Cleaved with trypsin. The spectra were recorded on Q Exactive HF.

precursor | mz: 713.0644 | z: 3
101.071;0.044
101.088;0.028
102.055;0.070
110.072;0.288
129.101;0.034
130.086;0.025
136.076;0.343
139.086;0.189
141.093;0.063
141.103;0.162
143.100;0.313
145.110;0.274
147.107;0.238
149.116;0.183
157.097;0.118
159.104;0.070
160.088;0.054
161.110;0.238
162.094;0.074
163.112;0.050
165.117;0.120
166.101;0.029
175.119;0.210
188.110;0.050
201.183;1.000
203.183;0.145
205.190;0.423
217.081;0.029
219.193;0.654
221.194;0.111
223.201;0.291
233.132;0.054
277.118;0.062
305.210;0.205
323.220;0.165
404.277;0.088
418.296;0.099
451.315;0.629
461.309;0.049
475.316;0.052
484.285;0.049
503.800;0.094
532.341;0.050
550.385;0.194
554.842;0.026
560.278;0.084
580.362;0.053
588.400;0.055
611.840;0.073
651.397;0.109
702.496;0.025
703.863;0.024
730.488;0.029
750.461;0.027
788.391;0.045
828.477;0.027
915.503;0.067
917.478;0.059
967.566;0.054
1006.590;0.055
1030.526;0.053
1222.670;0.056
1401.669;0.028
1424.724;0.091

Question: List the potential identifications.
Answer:
* [iTRAQ8plex]-RVGIFETDSDYVK[iTRAQ8plex] (near certain)

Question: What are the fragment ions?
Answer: 451.315 y1 | 550.385 y2 | 828.477 y4 | 915.503 y5 | 1030.526 y6 | 461.309 b1 | 730.488 b4 | 1006.590 b6 | 503.800 b6^2 | 1222.670 b8 | 611.840 b8^2 | 1424.724 b10 | 703.863 b10-H2O^2 | 102.055 Imm-E | 136.076 Imm-Y | 305.210 cleaved tag

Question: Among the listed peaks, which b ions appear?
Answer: b1, b4, b6, b8 and b10.